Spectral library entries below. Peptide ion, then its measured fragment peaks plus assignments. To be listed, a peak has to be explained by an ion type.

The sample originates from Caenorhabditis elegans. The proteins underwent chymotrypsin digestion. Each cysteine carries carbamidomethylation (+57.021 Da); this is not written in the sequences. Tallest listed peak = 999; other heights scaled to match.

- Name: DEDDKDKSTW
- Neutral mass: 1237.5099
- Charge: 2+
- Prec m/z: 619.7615
mass | Relative | Ion
---: | ---: | ---:
159.092 | 368 | Imm-W
205.097 | 597 | y1
217.082 | 999 | a2
227.066 | 50 | b2-H2O
244.130 | 193 | int DK
245.077 | 478 | b2
306.145 | 305 | y2
313.151 | 28 | int DKS-H2O
331.162 | 53 | int DKS
342.094 | 56 | b3-H2O
359.156 | 133 | int DDK
360.104 | 123 | b3
372.224 | 63 | int KDK
382.701 | 43 | y6++
432.209 | 58 | int DKST
459.256 | 37 | int KDKS
474.183 | 162 | int DDKD
475.131 | 68 | b4
487.252 | 88 | int DKDK
521.272 | 89 | y4
585.214 | 80 | b5-H2O
603.227 | 54 | b5
636.299 | 152 | y5
700.244 | 74 | b6-H2O
718.252 | 246 | b6
764.392 | 137 | y6
828.333 | 39 | b7-H2O
846.345 | 118 | b7
879.422 | 180 | y7
915.367 | 48 | b8-H2O
933.377 | 91 | b8
994.447 | 234 | y8
1006.432 | 50 | a9
1016.414 | 31 | b9-H2O
1034.425 | 72 | b9
1105.482 | 56 | y9-H2O
1123.490 | 59 | y9
Match probability: 99%

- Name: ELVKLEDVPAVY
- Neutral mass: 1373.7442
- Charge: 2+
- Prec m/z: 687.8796
mass | Relative | Ion
---: | ---: | ---:
136.075 | 143 | Imm-Y
182.081 | 300 | y1
215.139 | 117 | a2
243.134 | 148 | b2
263.139 | 999 | y2-H2O
268.166 | 230 | int VPA
281.150 | 229 | y2
324.191 | 36 | b3-H2O
344.145 | 35 | int EDV
358.161 | 56 | int LED
449.240 | 136 | y4
457.230 | 95 | int LEDV
470.298 | 57 | b4
486.256 | 50 | int KLED
512.289 | 27 | b9++
565.372 | 75 | b5-H2O
583.382 | 61 | b5
694.419 | 36 | b6-H2O
712.426 | 109 | b6
809.442 | 170 | b7-H2O
827.451 | 300 | b7
898.527 | 56 | a8
908.509 | 265 | b8-H2O
926.521 | 717 | b8
1066.617 | 82 | a10
1076.599 | 64 | b10-H2O
1094.610 | 310 | b10
Match probability: 99%

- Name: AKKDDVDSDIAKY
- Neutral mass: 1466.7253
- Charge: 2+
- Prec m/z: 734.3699
mass | Relative | Ion
---: | ---: | ---:
136.076 | 94 | Imm-Y
182.081 | 68 | y1
183.113 | 91 | b2-NH3
200.139 | 957 | b2
244.129 | 109 | int KD
257.197 | 82 | int KK
293.150 | 174 | y2-NH3
302.135 | 59 | int VDS
310.176 | 999 | y2
310.223 | 60 | b3-H2O
316.150 | 72 | int SDI
318.093 | 132 | int DSD
328.235 | 63 | b3
330.129 | 69 | int DDV
359.156 | 124 | int KDD
381.214 | 233 | y3
417.163 | 133 | int DVDS
431.177 | 95 | int DSDI
443.262 | 145 | b4
445.156 | 120 | int DDVD
494.298 | 174 | y4
544.264 | 63 | b10++
558.289 | 151 | b5
634.805 | 200 | y11++
639.346 | 73 | b6-H2O
643.834 | 108 | b12++
657.357 | 221 | b6
696.358 | 152 | y6
754.371 | 58 | b7-H2O
772.386 | 259 | b7
811.384 | 160 | y7
859.412 | 61 | b8
910.450 | 143 | y8
956.433 | 100 | b9-H2O
974.444 | 861 | b9
1025.480 | 166 | y9
1059.531 | 187 | a10
1069.517 | 128 | b10-H2O
1087.527 | 615 | b10
1130.568 | 81 | a11
1140.513 | 409 | y10
1158.563 | 702 | b11
1268.601 | 360 | y11
1396.700 | 99 | y12
Match probability: 99%

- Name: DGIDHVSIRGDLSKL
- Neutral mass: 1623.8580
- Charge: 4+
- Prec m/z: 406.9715
mass | Relative | Ion
---: | ---: | ---:
145.061 | 601 | a2
155.045 | 999 | b2-H2O
243.171 | 322 | y2-NH3
260.197 | 592 | y2
347.229 | 449 | y3
485.789 | 210 | y9-H2O++
746.417 | 334 | y14-H2O++
770.459 | 215 | y7-H2O
965.519 | 792 | a9
975.505 | 288 | b9-H2O
988.580 | 946 | y9
993.516 | 593 | b9
1050.534 | 592 | b10
1087.653 | 613 | y10
1207.685 | 188 | y11-NH3
1224.706 | 274 | y11
1339.734 | 300 | y12
Match probability: 95%

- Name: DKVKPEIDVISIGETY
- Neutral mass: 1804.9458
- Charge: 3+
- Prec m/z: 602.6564
mass | Relative | Ion
---: | ---: | ---:
182.081 | 999 | y1
226.119 | 185 | b2-H2O
240.134 | 63 | int SIG-H2O
244.130 | 219 | b2
258.146 | 83 | int SIG
265.119 | 194 | y2-H2O
270.108 | 93 | int GET-H2O
283.129 | 611 | y2
288.119 | 143 | int GET
325.187 | 59 | b3-H2O
340.185 | 91 | int PEI
343.198 | 194 | b3
387.188 | 67 | int SIGE
451.183 | 169 | y4-H2O
454.247 | 75 | b8-H2O++
455.215 | 267 | int PEID
463.254 | 209 | b8++
468.283 | 62 | int KPEI
471.293 | 109 | b4
554.284 | 191 | int PEIDV
612.846 | 129 | b11++
651.301 | 89 | y6-H2O
810.473 | 116 | b7
925.500 | 426 | b8
1006.563 | 66 | b9-H2O
1024.570 | 884 | b9
1137.653 | 230 | b10
1206.675 | 453 | b11-H2O
1224.685 | 293 | b11
Match probability: 99%

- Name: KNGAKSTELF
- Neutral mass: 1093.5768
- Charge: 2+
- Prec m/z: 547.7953
mass | Relative | Ion
---: | ---: | ---:
120.081 | 697 | Imm-F
166.086 | 999 | y1
226.119 | 230 | b2-NH3
243.109 | 196 | int NGA
243.146 | 122 | b2
279.171 | 530 | y2
283.141 | 60 | b3-NH3
300.119 | 164 | int STE-H2O
318.130 | 153 | int STE
344.192 | 74 | b7++
353.193 | 73 | b4-H2O
354.177 | 281 | b4-NH3
371.204 | 284 | b4
431.214 | 114 | int STEL
446.225 | 106 | int KSTE
482.273 | 91 | b5-NH3
499.299 | 310 | b5
586.331 | 112 | b6
669.366 | 172 | b7-H2O
724.387 | 136 | y6
788.427 | 64 | a8
798.411 | 395 | b8-H2O
816.421 | 973 | b8
852.445 | 225 | y8
901.511 | 933 | a9
911.497 | 101 | b9-H2O
929.505 | 555 | b9
948.477 | 72 | y9-H2O
966.489 | 247 | y9
Match probability: 99%